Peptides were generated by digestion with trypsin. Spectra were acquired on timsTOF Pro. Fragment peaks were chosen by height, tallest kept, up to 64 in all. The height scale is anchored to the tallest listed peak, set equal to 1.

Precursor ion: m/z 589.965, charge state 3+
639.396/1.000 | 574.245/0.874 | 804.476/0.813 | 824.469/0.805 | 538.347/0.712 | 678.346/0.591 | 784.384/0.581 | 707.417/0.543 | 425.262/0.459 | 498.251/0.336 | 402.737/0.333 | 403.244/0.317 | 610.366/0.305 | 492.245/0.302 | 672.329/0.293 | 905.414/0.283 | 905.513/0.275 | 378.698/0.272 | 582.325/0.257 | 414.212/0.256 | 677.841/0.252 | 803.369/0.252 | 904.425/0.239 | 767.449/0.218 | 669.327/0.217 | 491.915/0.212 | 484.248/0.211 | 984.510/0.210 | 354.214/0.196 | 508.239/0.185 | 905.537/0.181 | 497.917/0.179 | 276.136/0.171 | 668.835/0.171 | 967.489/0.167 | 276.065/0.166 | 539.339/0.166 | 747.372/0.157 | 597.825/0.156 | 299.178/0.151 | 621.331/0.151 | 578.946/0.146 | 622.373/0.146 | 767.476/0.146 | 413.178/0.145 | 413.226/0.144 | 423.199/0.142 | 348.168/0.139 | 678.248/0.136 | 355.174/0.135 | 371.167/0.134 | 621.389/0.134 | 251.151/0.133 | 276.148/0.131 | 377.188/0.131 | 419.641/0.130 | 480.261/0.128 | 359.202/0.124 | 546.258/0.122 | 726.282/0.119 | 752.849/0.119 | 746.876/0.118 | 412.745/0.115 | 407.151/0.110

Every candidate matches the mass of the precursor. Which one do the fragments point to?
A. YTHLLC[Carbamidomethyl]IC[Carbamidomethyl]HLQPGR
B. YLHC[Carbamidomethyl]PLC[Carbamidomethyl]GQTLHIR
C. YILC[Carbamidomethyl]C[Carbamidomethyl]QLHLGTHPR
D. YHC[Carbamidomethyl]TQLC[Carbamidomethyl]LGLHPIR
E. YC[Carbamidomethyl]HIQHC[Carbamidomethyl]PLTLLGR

B. Totals of matched b and y ions: 0 for A, 12 for B, 0 for C, 0 for D and 2 for E.

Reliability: 99%
Fragment ions: y5 639.396, b4 574.245, y7 824.469, y4 538.347, b6 784.384, y3 425.262, b3 414.212, y11^2+ 677.841, y6 767.449, y11-NH3^2+ 669.327, y8-NH3^2+ 484.248, y8 984.510, y12^3+ 497.917, y11-H2O^2+ 668.835, y8-NH3 967.489, y10^2+ 597.825, y5-NH3 622.373, y5-H2O 621.389, internal-LH 251.151, internal-QTLH 480.261, y7^2+ 412.745